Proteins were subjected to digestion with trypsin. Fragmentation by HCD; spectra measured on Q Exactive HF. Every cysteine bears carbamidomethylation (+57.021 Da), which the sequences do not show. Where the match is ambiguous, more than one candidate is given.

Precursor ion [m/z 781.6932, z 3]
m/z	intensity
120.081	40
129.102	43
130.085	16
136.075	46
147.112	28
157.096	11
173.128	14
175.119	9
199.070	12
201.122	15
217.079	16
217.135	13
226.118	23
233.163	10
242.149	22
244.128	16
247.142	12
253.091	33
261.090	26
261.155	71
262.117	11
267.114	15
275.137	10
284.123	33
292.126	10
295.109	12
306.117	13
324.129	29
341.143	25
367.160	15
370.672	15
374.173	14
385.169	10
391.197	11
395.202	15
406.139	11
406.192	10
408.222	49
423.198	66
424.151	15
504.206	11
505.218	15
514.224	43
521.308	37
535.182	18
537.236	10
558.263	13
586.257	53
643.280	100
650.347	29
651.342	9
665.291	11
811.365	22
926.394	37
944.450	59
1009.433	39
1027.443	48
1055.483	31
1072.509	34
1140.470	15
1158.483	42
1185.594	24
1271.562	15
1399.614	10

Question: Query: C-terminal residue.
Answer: Lysine, i.e. K.

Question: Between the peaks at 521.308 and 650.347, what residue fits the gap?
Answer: The spacing of 129.039 matches glutamate (E), whose residue mass is 129.043.

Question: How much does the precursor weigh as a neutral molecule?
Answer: First m/z − 1.00728, then × 3: 2342.058 Da.

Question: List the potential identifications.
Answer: HDAVYGPADTMIQYMELFNK
Conf.: high

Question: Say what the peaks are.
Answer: 120.081: Imm-F, 129.102: y1-H2O, 130.085: y1-NH3, 136.075: Imm-Y, 147.112: y1, 199.070: DT-H2O internal, 217.079: DT internal, 226.118: GPA internal, 242.149: IQ internal, 244.128: y2-NH3, 253.091: b2, 261.090: ME internal, 261.155: y2, 262.117: FN internal, 267.114: YM-CO internal, 284.123: PAD internal, 292.126: QY internal, 295.109: YM internal, 306.117: b3-H2O, 324.129: b3, 341.143: GPAD internal, 370.672: b7 2+, 374.173: MEL internal, 385.169: PADT internal, 391.197: y6 2+, 395.202: a4, 406.139: YME-H2O internal, 406.192: b8 2+, 408.222: y3, 423.198: b4, 424.151: YME internal, 505.218: b10-H2O 2+, 514.224: b10 2+, 521.308: y4, 537.236: YMEL internal, 558.263: a5, 586.257: b5, 643.280: b6, 650.347: y5, 811.365: b8, 926.394: b9, 944.450: y7, 1009.433: b10-H2O, 1027.443: b10, 1055.483: y8-NH3, 1072.509: y8, 1140.470: b11-H2O, 1158.483: b11, 1185.594: y9, 1271.562: b12, 1399.614: b13